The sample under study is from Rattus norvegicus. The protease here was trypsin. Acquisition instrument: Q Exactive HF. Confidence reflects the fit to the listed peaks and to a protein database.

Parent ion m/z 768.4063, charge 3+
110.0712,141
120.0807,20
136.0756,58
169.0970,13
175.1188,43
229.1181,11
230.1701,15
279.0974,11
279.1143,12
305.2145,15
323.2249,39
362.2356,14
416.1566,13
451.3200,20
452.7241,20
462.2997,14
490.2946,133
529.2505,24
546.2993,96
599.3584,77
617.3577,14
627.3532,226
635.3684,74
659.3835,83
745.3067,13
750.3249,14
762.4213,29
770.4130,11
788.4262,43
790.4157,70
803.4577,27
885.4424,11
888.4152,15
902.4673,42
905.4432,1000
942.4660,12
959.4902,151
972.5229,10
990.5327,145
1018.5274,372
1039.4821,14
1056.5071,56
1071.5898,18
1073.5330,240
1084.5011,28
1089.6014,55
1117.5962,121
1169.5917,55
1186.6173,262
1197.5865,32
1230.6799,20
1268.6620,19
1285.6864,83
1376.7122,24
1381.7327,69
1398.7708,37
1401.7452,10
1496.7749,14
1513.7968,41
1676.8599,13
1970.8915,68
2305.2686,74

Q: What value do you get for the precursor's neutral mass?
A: In daltons, 2302.197, from (m/z − 1.00728) × 3.

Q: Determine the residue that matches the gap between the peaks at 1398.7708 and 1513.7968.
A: A difference of 115.0260 is observed; it matches aspartate (D), residue mass 115.0269.

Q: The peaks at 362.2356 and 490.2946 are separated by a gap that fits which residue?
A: The gap equals 128.0590 and corresponds to glutamine (Q), which has a residue mass of 128.0586.

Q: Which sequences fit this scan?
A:
1. [TMTpro]-GQHYDLVLNGNEIGGGSIR [very high, 99%]

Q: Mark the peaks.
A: 175.12: y1 | 546.30: y6 | 659.38: y7 | 788.43: y8 | 902.47: y9 | 959.49: y10 | 1073.53: y11 | 1186.62: y12 | 1285.69: y13 | 1398.77: y14 | 1513.80: y15 | 1676.86: y16 | 362.24: b1 | 490.29: b2 | 627.35: b3 | 790.42: b4 | 905.44: b5 | 1018.53: b6 | 1117.60: b7 | 1230.68: b8 | 1401.75: b10 | 770.41: y8-H2O | 885.44: y9-NH3 | 942.47: y10-NH3 | 1056.51: y11-NH3 | 1169.59: y12-NH3 | 1268.66: y13-NH3 | 1381.73: y14-NH3 | 1496.77: y15-NH3 | 888.42: b5-NH3 | 462.30: a2 | 599.36: a3 | 762.42: a4 | 990.53: a6 | 1089.60: a7 | 229.12: internal DL | 279.10: internal YD | 416.16: internal HYD | 110.07: immonium H | 136.08: immonium Y | 305.21: cleaved tag

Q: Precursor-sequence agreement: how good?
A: m/z (calc) = 768.4070; error = -0.9 ppm.